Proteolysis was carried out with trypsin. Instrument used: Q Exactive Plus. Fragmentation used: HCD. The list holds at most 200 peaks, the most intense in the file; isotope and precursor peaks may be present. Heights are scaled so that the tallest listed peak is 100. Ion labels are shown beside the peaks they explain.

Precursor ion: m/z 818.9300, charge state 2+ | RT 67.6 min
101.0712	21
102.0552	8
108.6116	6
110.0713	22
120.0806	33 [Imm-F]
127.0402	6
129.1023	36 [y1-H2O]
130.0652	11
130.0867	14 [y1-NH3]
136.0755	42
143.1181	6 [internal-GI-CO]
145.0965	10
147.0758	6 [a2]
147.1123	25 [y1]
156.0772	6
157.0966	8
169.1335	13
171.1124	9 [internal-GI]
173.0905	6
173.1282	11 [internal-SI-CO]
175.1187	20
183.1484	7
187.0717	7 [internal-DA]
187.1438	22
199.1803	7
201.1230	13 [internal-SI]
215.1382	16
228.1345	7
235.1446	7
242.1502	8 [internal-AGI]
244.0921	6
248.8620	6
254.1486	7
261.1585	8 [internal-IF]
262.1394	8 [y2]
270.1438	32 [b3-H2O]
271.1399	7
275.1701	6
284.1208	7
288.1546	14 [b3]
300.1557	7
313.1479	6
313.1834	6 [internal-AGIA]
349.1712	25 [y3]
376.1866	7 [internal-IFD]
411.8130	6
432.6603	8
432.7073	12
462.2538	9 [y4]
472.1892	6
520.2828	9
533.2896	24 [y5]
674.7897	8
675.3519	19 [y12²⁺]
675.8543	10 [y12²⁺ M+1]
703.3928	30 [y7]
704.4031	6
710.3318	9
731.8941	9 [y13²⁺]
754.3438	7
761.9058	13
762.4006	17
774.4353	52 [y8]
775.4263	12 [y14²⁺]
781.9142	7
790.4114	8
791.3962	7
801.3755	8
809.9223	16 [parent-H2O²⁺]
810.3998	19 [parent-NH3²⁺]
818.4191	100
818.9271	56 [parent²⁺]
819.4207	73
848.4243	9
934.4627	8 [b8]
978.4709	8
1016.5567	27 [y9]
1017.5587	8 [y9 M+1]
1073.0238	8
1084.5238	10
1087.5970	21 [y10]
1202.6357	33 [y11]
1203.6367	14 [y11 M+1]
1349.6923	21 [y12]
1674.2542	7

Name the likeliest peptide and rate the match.
- SSIFDAK(+114.04)AGIALSDK (99%)